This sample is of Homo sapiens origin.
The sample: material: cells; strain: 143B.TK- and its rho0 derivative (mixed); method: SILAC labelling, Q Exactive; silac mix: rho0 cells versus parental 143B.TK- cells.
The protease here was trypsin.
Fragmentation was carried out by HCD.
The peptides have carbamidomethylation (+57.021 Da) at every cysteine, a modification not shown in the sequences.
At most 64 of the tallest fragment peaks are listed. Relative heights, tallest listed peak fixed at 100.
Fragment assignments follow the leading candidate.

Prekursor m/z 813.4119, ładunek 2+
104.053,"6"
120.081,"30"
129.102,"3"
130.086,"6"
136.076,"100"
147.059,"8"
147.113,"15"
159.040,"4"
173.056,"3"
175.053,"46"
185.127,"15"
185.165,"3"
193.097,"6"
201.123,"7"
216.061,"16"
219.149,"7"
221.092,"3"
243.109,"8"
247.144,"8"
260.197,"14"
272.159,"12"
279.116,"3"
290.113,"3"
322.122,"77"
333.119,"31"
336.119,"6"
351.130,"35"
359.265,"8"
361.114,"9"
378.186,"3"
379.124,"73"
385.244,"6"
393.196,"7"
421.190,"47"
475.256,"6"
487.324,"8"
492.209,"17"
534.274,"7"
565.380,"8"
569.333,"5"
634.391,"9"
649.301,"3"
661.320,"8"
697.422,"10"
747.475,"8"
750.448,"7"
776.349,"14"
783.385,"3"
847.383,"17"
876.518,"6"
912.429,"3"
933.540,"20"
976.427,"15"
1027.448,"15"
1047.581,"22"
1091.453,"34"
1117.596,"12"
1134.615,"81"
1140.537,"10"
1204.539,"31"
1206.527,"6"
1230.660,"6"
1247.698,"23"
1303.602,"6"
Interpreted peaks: immonium F = 120.081, y1-H2O = 129.102, y1-NH3 = 130.086, immonium Y = 136.076, y1 = 147.113, b1 = 159.040, int GY-CO = 193.097, int IS = 201.123, b2 = 216.061, int GY = 221.092, y2 = 260.197, a3 = 351.130, y3 = 359.265, b3-H2O = 361.114, b3 = 379.124, y4 = 487.324, b4 = 492.209, y5 = 634.391, y6 = 747.475, y7 = 876.518, y8 = 933.540, y9 = 1047.581, y10-NH3 = 1117.596, y10 = 1134.615, y11 = 1247.698
Rank 1: [Carbamyl]-DGYISNGELFQVLK
Confidence: 99%
Monoisotopic mass: 1624.8097 Da; Error: -0.3 ppm; Bond coverage: 13 of 13; Precursor neutral mass: 1624.809 Da; Stretches of unproven order: none